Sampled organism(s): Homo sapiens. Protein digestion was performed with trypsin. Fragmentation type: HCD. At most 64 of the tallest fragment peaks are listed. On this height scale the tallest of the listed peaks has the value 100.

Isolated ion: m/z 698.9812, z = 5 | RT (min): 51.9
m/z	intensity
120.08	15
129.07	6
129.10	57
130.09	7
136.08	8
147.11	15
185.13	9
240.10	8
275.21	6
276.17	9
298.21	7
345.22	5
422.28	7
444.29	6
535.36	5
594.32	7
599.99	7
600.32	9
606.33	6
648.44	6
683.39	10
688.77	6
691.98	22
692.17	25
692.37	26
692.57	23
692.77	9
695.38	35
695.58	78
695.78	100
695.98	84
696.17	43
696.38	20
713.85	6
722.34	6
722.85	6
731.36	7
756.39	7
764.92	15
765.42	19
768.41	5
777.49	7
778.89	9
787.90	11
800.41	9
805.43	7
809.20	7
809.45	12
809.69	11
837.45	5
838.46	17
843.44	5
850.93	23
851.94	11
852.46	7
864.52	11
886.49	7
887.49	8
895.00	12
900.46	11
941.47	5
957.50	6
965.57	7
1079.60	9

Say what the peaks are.
147.11 y1 +K | 275.21 y2 +K | 422.28 y3 +F | 535.36 y4 +L | 648.44 y5 +L | 777.49 y6 +E | 864.52 y7 +S | 965.57 y8 +T | 1079.60 y9 +N | 683.39 y12(2+) +SAK | 764.92 y13(2+) +Y | 838.46 y14(2+) +F | 895.00 y15(2+) +L | 731.36 b13(2+) | 787.90 b14(2+) +I | 851.94 b15(2+) +K | 129.10 y1-H2O | 130.09 y1-NH3 | 886.49 y15-NH3(2+) | 240.10 b2-H2O | 722.34 b13-H2O(2+) | 722.85 b13-NH3(2+) | 778.89 b14-H2O(2+) | 843.44 b15-NH3(2+) | 695.38 parent-H2O(5+) | 695.58 parent-NH3(5+) | 120.08 immonium F | 136.08 immonium Y | 695.78 parent-NH3(5+)+i | 695.98 parent-NH3(5+)+2i | 696.17 parent-NH3(5+)+3i | 765.42 y13(2+)+i

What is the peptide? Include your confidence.
EQANKRNGYEIGTIKLFYSAKNTSELLFKK 99%

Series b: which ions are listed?
b13, b14 and b15.

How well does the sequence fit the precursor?
With a calculated m/z of 698.9797, the error comes to +2.2 ppm.

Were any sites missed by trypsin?
Cleavage was missed after K5, R6, K15, K21 and K29, for a total of 5.

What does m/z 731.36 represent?
m/z 731.36: b13(2+), the first 13 residues (EQANKRNGYEIGT), charge 2+.